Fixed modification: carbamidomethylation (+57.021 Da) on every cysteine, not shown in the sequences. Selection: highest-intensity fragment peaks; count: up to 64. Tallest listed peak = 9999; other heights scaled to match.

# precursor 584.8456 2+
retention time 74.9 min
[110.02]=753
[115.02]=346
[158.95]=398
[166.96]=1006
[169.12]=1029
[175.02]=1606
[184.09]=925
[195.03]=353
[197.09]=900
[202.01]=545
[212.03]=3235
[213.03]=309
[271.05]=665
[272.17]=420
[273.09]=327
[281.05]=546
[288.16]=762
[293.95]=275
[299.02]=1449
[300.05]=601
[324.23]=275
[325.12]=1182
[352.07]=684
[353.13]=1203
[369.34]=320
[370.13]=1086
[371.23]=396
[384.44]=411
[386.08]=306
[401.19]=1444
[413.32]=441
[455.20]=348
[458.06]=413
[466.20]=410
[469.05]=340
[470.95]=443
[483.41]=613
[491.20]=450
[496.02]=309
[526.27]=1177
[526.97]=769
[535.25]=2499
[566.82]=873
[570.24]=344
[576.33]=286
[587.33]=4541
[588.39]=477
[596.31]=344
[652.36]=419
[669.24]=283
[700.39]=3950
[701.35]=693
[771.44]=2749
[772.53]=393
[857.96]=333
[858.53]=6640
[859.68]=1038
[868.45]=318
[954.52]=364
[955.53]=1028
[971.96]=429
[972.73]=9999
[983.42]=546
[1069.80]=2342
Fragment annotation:
y1 175.02
y2 288.16
y3 401.19
y4 587.33
y5 700.39
y6 771.44
y7 858.53
y8 972.73
y9++ 535.25
b2 197.09
y2-NH3 271.05
y4-NH3 570.24
y8-H2O 954.52
y8-NH3 955.53
y9-H2O++ 526.27
a2 169.12
a4 370.13
y4 13C 588.39
y5 13C 701.35
y6 13C 772.53
y7 13C 859.68
Hits:
1. VPNSALWLLR (99%)
Modified residues: none | Elemental formula: C55H89N15O13 | Backbone bonds with an ion: 9 of 9 | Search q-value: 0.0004 | Residues whose order the peaks leave open: none

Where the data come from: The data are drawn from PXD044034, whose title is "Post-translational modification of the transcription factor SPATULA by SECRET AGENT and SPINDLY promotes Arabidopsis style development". Origin (species): Arabidopsis thaliana. Conditions of this sample: material: inflorescence. Proteolysis was carried out with trypsin. Fragmentation: HCD; instrument: Orbitrap Fusion. The fragment scans are low resolution (about ±0.5 m/z).